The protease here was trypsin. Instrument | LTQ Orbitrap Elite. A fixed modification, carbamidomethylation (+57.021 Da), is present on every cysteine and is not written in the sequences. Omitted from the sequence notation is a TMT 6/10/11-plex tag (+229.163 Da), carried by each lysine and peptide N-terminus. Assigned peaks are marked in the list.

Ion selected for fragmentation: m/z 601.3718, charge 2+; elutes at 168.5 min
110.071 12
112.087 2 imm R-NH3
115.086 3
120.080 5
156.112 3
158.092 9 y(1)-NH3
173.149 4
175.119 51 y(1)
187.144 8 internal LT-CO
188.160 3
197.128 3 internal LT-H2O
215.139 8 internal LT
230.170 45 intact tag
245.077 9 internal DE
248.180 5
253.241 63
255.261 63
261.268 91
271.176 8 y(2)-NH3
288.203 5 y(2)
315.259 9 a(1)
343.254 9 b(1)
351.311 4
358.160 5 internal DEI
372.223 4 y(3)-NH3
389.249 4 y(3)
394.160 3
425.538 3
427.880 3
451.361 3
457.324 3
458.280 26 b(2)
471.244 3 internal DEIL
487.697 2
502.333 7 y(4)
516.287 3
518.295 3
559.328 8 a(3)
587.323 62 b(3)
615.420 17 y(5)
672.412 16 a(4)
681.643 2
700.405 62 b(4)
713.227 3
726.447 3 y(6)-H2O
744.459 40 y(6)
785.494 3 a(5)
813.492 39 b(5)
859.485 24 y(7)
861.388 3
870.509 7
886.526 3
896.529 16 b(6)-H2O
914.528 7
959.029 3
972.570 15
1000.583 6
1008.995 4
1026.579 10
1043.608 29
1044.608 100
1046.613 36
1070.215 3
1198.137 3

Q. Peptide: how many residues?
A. Length: 8 residues.

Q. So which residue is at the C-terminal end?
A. It is arginine (R).

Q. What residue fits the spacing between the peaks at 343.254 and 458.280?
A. The peaks are 115.026 apart, matching aspartate (D) with residue mass 115.027.

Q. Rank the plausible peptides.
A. LDEILTLR (99%)

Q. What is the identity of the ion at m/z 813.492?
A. m/z 813.492 is b(5): the first 5 residues (LDEIL), charge 1+.

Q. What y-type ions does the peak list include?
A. y1, y2, y3, y4, y5, y6 and y7.

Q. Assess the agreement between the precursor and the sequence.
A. Calculated m/z: 601.3713; error: +0.8 ppm.